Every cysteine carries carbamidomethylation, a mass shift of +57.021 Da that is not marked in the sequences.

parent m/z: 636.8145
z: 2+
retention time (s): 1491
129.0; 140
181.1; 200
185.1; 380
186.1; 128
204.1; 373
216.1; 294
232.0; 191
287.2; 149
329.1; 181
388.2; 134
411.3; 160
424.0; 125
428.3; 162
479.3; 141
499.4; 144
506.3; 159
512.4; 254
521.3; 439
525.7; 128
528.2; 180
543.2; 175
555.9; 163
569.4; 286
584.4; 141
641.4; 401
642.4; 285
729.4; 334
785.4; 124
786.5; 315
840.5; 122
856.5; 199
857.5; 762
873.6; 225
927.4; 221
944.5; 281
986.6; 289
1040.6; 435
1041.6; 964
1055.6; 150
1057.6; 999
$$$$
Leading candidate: SQAEQCGTLIR[Label:13C(6)15N(4)] 99%
Chemical formula: C44[13C]6H87N13[15N]4O19S; Calculated mass: 1271.6168 Da; Mass error: -1.8 ppm; Protein: Mediator of RNA polymerase II transcription subunit 24 (MED24, O75448); Location: 213-223; Neutral mass: 1271.614 Da
Annotated peaks:
| m/z | ion |
|---|---|
| 185.1 | y1 |
| 216.1 | b2 |
| 287.2 | b3 |
| 388.2 | a4 |
| 411.3 | y3 |
| 512.4 | y4 |
| 569.4 | y5 |
| 584.4 | y10-H2O 2+ |
| 729.4 | y6 |
| 840.5 | y7-NH3 |
| 857.5 | y7 |
| 986.6 | y8 |
| 1057.6 | y9 |

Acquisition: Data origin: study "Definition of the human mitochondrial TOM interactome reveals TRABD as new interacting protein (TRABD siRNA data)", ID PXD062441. Sample organism: Homo sapiens. Recorded for this sample: strain: HEK293 Flp-In T-REx; material: whole cell lysate; medium: SILAC DMEM high glucose with 10% dialyzed FBS; time: 72 h after siRNA transfection; silac mix: TRABD siRNA versus non-targeting siRNA. The proteins underwent trypsin digestion. MS instrument: Orbitrap Ascend | fragmentation: HCD. MS2 resolution: low (0.5 m/z tolerance).